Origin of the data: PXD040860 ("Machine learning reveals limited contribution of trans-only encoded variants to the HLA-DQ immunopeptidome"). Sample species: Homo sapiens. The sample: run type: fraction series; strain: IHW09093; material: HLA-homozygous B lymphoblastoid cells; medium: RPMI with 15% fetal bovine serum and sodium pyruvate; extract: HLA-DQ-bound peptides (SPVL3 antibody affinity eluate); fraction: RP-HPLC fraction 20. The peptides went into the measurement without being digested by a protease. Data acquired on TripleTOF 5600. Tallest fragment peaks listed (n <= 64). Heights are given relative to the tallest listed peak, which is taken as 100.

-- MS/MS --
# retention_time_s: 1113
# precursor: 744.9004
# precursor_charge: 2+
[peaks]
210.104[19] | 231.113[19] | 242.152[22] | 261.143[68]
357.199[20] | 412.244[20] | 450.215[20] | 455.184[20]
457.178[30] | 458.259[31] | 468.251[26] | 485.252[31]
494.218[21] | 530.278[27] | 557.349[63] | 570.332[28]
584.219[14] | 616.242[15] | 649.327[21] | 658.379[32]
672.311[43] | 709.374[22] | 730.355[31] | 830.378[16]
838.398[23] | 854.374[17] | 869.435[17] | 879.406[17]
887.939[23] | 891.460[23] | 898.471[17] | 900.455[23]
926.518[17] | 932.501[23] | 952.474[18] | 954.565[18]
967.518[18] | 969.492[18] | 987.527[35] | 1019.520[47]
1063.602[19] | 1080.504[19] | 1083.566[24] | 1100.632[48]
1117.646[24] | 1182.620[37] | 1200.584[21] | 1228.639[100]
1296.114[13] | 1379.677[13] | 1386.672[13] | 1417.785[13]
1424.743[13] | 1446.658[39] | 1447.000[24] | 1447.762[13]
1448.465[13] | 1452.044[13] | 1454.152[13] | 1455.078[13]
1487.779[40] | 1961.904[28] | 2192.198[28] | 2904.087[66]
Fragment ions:
261.14	y2
932.50	y8
357.20	b3
458.26	b4
557.35	b5
658.38	b6
987.53	b9
1100.63	b10
1228.64	b11
485.25	y4-NH3
969.49	b9-H2O
1083.57	b10-NH3
Possible peptides:
1. DKLTVTSQNLQLE	very strong
Elemental formula: C63H109N17O24
Monoisotopic mass: 1487.7831 Da
Mass error: +2.1 ppm
Intensity explained: 30%
Bonds covered: 7 of 12
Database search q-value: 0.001
Protein match: HLA class II histocompatibility antigen gamma chain (CD74, P04233)
Location: 79-91
Protein's organism: Homo sapiens
Measured neutral mass: 1487.786 Da